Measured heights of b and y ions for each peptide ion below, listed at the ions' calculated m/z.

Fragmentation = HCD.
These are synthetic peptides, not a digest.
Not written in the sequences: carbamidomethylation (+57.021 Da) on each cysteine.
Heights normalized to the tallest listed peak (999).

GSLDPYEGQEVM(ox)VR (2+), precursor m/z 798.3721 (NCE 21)
145.061 24 b2
175.119 33 y1
258.145 36 b3
274.187 22 y2
373.172 214 b4
421.223 68 y3
470.225 29 b5
520.291 45 y4
563.763 6 y9 2+
612.290 999 y10 2+
633.288 57 b6
649.334 55 y5
669.803 226 y11 2+
726.345 58 y12 2+
762.330 141 b7
769.861 12 y13 2+
777.392 31 y6
819.352 24 b8
834.414 233 y7
947.411 24 b9
963.456 95 y8
1076.453 22 b10
1126.520 41 y9
1175.521 31 b11
1223.573 327 y10
1322.557 10 b12
1338.599 48 y11
1421.625 15 b13

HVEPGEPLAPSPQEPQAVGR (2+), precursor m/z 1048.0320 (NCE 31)
175.119 44 y1
232.140 88 y2
237.135 630 b2
331.209 32 y3
366.177 600 b3
402.246 36 y4
520.251 56 b5
583.302 25 y11 2+
618.820 31 y12 2+
627.357 401 y6
649.294 432 b6
723.889 64 y14 2+
756.400 45 y7
859.431 96 b8
865.447 109 y17 2+
884.458 17 y8
929.968 54 y18 2+
930.468 343 b9
932.465 23 b18 2+
979.503 17 y19 2+
981.511 136 y9
1068.543 48 y10
1114.553 47 b11
1165.596 999 y11
1236.633 257 y12
1349.717 50 y13
1446.770 709 y14
1468.707 53 b14
1632.834 59 y16
1729.887 597 y17
1858.929 155 y18

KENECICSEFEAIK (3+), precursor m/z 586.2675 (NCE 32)
147.113 199 y1
260.197 199 y2
331.134 44 b5 2+
331.234 232 y3
460.277 159 y4
492.229 101 y8 2+
501.230 193 b4
607.345 487 y5
661.261 999 b5
736.388 258 y6
774.345 525 b6
823.420 939 y7
983.450 587 y8

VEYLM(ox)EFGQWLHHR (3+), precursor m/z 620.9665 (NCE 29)
175.119 278 y1
225.122 22 y3 2+
229.118 999 b2
312.178 384 y2
374.704 20 y5 2+
392.182 217 b3
449.237 403 y3
467.244 57 y7 2+
540.778 191 y8 2+
562.321 199 y4
605.299 235 y9 2+
678.817 736 y10 2+
735.359 457 y11 2+
748.400 187 y5
816.891 933 y12 2+
876.459 26 y6
881.412 338 y13 2+
933.480 262 y7
1080.549 122 y8
1209.591 84 y9

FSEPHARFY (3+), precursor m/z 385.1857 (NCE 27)
182.081 16 y1
329.150 12 y2
347.177 239 y5 2+
395.703 999 y6 2+
413.204 10 b7 2+
460.225 11 y7 2+
485.251 30 y3
503.741 263 y8 2+
556.288 225 y4
693.347 160 y5
790.399 305 y6

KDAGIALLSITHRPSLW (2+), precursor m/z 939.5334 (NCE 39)
205.097 97 y1
244.129 650 b2
315.166 415 b3
318.181 98 y2
372.188 265 b4
405.213 16 y3
485.272 352 b5
502.266 176 y4
548.799 25 y9 2+
556.309 297 b6
605.341 21 y10 2+
658.367 275 y5
669.393 196 b7
782.477 74 b8
795.426 352 y6
869.509 31 b9
896.474 486 y7
1009.558 274 y8
1096.590 999 y9
1209.674 754 y10
1322.758 409 y11
1393.795 443 y12

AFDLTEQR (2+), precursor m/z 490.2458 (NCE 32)
175.119 78 y1
219.113 238 b2
303.178 209 y2
323.680 7 y5 2+
334.140 289 b3
432.220 125 y3
447.224 4 b4
454.727 5 y7 2+
533.268 453 y4
548.271 3 b5
646.352 422 y5
761.379 999 y6
908.447 34 y7

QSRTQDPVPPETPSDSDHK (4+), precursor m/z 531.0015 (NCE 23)
147.113 4 y1
243.619 2 y4 2+
284.172 60 y2
301.156 3 b5 2+
358.670 76 b6 2+
393.175 236 y7 2+
403.851 263 y11 3+
407.196 199 b7 2+
443.699 51 y8 2+
456.730 199 b8 2+
469.225 37 y13 3+
473.247 4 b4
486.231 18 y4
505.257 33 b9 2+
507.567 4 y14 3+
553.783 5 b10 2+
556.746 53 y10 2+
605.273 999 y11 2+
618.304 77 b11 2+
654.807 14 y12 2+
664.980 4 y18 3+
668.828 37 b12 2+
688.290 23 y6
703.333 46 y13 2+
716.332 98 b6
760.847 5 y14 2+
785.342 142 y7
813.385 40 b7
886.390 24 y8
912.453 194 b8
1015.433 4 y9
1112.485 3 y10
1209.538 5 y11

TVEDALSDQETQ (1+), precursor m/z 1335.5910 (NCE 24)
147.076 15 y1
201.123 11 b2
248.124 100 y2
330.166 15 b3
377.167 41 y3
445.193 33 b4
505.225 222 y4
516.230 214 b5
620.252 132 y5
629.314 381 b6
707.284 767 y6
716.346 300 b7
820.368 339 y7
831.373 373 b8
891.405 178 y8
959.432 508 b9
1006.432 145 y9
1088.474 999 b10
1135.475 263 y10
1189.522 597 b11